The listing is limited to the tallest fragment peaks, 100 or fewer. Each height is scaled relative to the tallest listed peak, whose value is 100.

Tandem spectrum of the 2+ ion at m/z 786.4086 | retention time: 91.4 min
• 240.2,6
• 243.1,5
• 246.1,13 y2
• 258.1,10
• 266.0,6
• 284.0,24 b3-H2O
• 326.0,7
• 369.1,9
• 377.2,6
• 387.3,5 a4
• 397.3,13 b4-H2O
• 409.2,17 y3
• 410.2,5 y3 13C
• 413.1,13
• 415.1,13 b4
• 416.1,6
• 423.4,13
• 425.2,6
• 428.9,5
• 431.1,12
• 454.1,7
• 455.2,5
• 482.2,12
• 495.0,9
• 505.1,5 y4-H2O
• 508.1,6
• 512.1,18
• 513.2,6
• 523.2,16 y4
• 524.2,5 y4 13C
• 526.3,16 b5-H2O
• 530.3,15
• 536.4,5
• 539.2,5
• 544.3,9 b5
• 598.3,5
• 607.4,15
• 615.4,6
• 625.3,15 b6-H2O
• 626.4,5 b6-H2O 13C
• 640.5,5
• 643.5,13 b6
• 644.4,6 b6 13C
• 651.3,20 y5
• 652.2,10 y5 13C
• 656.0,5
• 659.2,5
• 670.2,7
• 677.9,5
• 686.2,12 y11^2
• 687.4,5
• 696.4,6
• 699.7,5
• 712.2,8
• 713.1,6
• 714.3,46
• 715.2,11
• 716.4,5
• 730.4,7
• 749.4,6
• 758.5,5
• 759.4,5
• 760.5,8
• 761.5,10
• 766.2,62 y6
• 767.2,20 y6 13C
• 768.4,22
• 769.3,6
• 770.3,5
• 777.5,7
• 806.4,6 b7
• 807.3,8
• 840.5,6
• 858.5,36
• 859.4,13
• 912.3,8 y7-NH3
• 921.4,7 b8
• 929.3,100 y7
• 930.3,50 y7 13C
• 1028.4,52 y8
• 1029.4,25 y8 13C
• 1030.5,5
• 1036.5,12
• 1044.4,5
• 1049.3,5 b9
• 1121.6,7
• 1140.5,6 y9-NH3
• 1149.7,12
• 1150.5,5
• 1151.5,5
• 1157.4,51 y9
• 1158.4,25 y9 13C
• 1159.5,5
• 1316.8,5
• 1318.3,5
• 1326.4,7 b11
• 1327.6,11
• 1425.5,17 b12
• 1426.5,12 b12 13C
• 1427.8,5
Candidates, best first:
  ISTIEVYDQNYVK (confidence 0.99)
Elemental formula: C71H110N16O24; Precursor mass error: +9.4 ppm; Explained intensity: 55%; Backbone bonds with an ion: 10 of 12; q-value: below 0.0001; Protein match: Peptide transport system permease protein SapB (sapB, P0AGH4); Residues: 204-216; Organism: Escherichia coli; Observed mass: 1570.803 Da

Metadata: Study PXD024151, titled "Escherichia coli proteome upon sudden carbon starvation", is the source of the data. The biological source of the sample is Escherichia coli. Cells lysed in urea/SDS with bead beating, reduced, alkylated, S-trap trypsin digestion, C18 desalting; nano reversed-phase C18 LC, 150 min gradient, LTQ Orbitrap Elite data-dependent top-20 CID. Sample details: material: cells. Protease for the digest: trypsin. Instrument: LTQ Orbitrap Elite; fragmentation: CID. MS2 resolution: low (0.5 m/z tolerance).